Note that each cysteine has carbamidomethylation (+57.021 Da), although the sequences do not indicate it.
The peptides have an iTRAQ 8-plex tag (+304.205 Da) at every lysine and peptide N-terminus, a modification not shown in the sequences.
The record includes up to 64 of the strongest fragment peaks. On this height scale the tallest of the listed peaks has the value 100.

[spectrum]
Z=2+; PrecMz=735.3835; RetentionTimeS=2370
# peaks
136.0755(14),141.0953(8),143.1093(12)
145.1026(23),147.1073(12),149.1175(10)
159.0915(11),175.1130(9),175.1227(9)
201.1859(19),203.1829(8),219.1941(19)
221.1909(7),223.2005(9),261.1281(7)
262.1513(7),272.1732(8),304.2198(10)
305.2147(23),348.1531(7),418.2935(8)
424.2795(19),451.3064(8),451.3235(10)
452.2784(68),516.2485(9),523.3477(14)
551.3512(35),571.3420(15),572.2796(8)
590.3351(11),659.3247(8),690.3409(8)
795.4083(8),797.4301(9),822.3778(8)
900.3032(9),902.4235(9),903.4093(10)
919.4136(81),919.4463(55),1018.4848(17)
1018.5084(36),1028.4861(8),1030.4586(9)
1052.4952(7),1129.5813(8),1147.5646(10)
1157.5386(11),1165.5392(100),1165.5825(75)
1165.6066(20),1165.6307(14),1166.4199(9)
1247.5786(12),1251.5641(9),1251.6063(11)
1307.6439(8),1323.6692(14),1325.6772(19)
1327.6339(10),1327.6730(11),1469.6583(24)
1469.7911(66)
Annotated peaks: 452.2784 b1 | 919.4463 y7 | 1018.5084 y8 | 551.3512 b2 | 305.2147 intact tag | 424.2795 a1 | 136.0755 Imm-Y | 523.3477 a2 | 659.3247 y5 | 572.2796 y4 | 822.3778 y6 | 262.1513 y2 | 348.1531 int(PYS)
Peptide candidates:
1) FVPYSYFSR: 99%
Bonds covered: 6 of 8
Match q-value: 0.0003

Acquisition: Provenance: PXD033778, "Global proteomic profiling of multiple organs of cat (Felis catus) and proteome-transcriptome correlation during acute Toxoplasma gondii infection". The sample was prepared from Felis catus. Sample conditions: time: 7 days post-infection. Proteolysis: trypsin. Spectra were acquired on TripleTOF 5600.